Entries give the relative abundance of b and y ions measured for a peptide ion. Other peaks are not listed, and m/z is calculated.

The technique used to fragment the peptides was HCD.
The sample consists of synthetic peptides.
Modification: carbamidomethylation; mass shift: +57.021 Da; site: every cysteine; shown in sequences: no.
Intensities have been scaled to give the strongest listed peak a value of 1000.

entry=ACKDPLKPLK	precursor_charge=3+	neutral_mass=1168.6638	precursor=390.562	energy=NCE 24
147.113   185 y1
232.075   119 b2
348.244   1000 y6++
357.250   288 y3
360.170   45 b3
405.758   45 y7++
455.744   74 b8++
469.805   232 y8++
475.197   578 b4
485.345   141 y4
512.286   70 b9++
549.821   184 y9++
685.334   67 b6
695.481   66 y6

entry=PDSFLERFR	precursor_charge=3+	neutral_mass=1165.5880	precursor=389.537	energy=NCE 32
175.119   138 y1
213.087   57 b2
239.648   145 y3++
300.119   20 b3
304.169   23 y4++
322.187   68 y2
360.711   55 y5++
423.211   1 b7++
434.245   92 y6++
447.187   8 b4
477.761   929 y7++
496.745   2 b8++
535.275   1000 y8++
560.271   1 b5
607.331   25 y4
720.415   28 y5

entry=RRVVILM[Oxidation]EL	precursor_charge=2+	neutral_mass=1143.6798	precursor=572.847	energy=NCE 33
132.102   229 y1
256.177   149 b4++
312.719   297 b5++
313.210   157 b2
369.261   881 b6++
408.180   227 y3
412.278   92 b3
442.779   643 b7++
507.300   1000 b8++
511.346   132 b4
624.430   238 b5
737.514   320 b6

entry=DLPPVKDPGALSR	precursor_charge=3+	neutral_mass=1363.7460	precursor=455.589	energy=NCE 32
175.119   86 y1
188.121   9 y3++
229.118   84 b2
262.151   88 y2
300.677   228 y6++
326.171   9 b3
375.235   163 y3
422.238   224 y8++
446.272   135 y4
471.772   67 y9++
503.294   195 y5
520.298   724 y10++
552.308   8 b11++
568.825   512 y11++
600.346   1000 y6
715.373   167 y7
765.414   5 b7
843.468   176 y8
942.537   57 y9
1039.589   55 y10

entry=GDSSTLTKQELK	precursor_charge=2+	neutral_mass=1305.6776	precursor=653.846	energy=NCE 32
147.113   535 y1
173.056   246 b2
260.088   231 b3
260.197   621 y2
347.120   40 b4
373.724   20 y6++
389.239   117 y3
430.266   77 y7++
448.167   64 b5
459.730   9 b9++
480.790   253 y8++
517.298   294 y4
524.306   298 y9++
561.251   63 b6
567.822   746 y10++
625.335   117 y11++
645.393   331 y5
662.299   69 b7
746.441   1000 y6
790.394   29 b8
859.525   636 y7
918.453   121 b9
960.572   456 y8
1047.495   244 b10
1134.636   106 y10
1160.579   90 b11

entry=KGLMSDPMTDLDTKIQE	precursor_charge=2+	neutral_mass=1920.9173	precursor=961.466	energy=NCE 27
148.060   12 y1
276.119   24 y2
299.208   10 b3
389.203   14 y3
430.248   15 b4
517.298   23 y4
618.346   36 y5
632.307   128 b6
703.321   6 b13++
703.329   6 y12++
733.373   9 y6
767.368   13 b14++
823.910   120 b15++
846.457   10 y7
860.400   17 b8
887.939   72 b16++
961.484   1000 y8
1076.475   28 b10
1189.559   13 b11
1290.625   45 y11
1304.586   32 b12
1405.634   21 b13
1405.651   21 y12

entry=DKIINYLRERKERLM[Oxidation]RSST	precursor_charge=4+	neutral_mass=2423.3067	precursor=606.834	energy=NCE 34
104.052   40 imm. M
120.066   278 y1
207.098   25 y2
244.129   1000 b2
357.213   562 b3
427.235   147 y10+++
433.729   66 y7++
450.231   61 y4
470.297   49 b4
522.283   140 y12+++
559.977   26 y13+++
572.329   120 b13+++
573.319   141 b9++
584.340   41 b5
614.332   92 y14+++
640.349   57 y10++
651.370   125 b10++
652.346   292 y15+++
659.035   82 b15+++
690.041   664 y16+++
715.417   70 b11++
727.736   816 y17+++

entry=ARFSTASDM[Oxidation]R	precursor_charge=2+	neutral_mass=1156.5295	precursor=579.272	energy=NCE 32
175.119   47 y1
228.146   33 b2
322.154   445 y2
634.331   28 b6
721.363   27 b7
783.330   30 y7
836.390   1000 b8
930.399   44 y8
983.425   23 b9

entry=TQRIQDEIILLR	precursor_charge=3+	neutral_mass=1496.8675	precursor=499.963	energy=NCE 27
175.119   81 y1
193.611   11 b3++
201.147   7 y3++
230.114   57 b2
250.153   10 b4++
257.689   81 y4++
288.203   153 y2
314.182   67 b5++
314.231   27 y5++
371.696   131 b6++
386.215   50 b3
401.287   537 y3
436.217   235 b7++
492.759   57 b8++
499.299   95 b4
500.295   93 y8++
514.371   1000 y4
549.301   12 b9++
556.837   7 y9++
627.357   81 b5
627.455   350 y5
634.888   259 y10++
698.917   152 y11++
742.384   135 b6
756.498   77 y6
984.511   212 b8
999.583   15 y8
1097.595   20 b9

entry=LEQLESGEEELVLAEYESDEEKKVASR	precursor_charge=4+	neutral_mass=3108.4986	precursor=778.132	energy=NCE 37
175.119   170 y1
243.134   452 b2
262.151   132 y2
333.188   443 y3
344.727   30 y6++
371.193   515 b3
409.248   22 y7++
432.257   363 y4
473.769   62 y8++
484.277   122 b4
531.283   72 y9++
560.352   454 y5
574.799   436 y10++
613.319   252 b5
639.320   336 y11++
688.446   303 y6
700.351   68 b6
720.852   774 y12++
757.373   58 b7
785.373   542 y13++
817.489   248 y7
820.892   1000 y14++
877.434   659 y15++
886.415   123 b8
926.968   260 y16++
946.532   293 y8
983.510   62 y17++
1015.458   204 b9
1048.031   26 y18++
1061.559   200 y9
1112.553   26 y19++
1144.500   295 b10
1148.591   501 y10
1205.585   16 y21++
1257.584   107 b11
1277.633   284 y11
1339.632   12 b23++
1356.653   17 b12
1424.685   13 b25++
1440.697   177 y12
1569.739   81 y13
1640.776   83 y14
1753.860   33 y15

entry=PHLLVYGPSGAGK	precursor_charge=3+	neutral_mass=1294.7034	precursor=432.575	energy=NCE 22
147.113   67 y1
204.134   31 y2
231.147   25 b4++
235.119   123 b2
258.642   742 y6++
275.171   17 y3
280.681   21 b5++
287.153   418 y7++
332.193   118 y4
348.203   131 b3
362.213   79 b6++
368.685   448 y8++
390.724   145 b7++
418.219   31 y9++
419.225   220 y5
461.287   489 b4
516.278   731 y6
560.355   1000 b5
573.299   918 y7
575.306   23 b12++
723.419   193 b6
736.362   369 y8
780.440   227 b7

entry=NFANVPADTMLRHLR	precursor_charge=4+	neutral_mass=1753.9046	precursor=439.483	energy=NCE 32
175.119   159 y1
262.119   206 b2
288.203   13 y2
333.156   161 b3
347.727   10 y5++
403.889   220 y10+++
413.247   41 y6++
425.262   51 y3
447.199   108 b4
463.771   388 y7++
521.285   353 y8++
546.267   87 b5
556.803   610 y9++
605.330   1000 y10++
654.864   37 y11++
747.404   9 y13++

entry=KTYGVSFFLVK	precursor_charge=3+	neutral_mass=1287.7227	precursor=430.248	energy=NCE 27
147.113   347 y1
246.181   304 y2
327.205   119 y5++
359.265   183 y3
450.235   625 b4
506.334   1000 y4
549.303   500 b5
636.335   253 b6
653.402   378 y5
740.434   640 y6

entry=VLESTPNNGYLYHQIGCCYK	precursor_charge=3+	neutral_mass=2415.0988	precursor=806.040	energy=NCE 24
147.113   15 y1
213.160   504 b2
342.202   183 b3
429.234   44 b4
470.207   13 y3
530.282   53 b5
533.234   14 y8++
671.308   15 y10++
687.259   71 y5
752.839   22 y11++
781.350   40 y12++
838.371   34 y13++
895.393   24 y14++
928.402   31 y7
943.919   1000 y15++
994.443   146 y16++
1037.959   342 y17++
1065.460   32 y8
1102.480   508 y18++
1159.022   37 y19++
1228.524   34 y9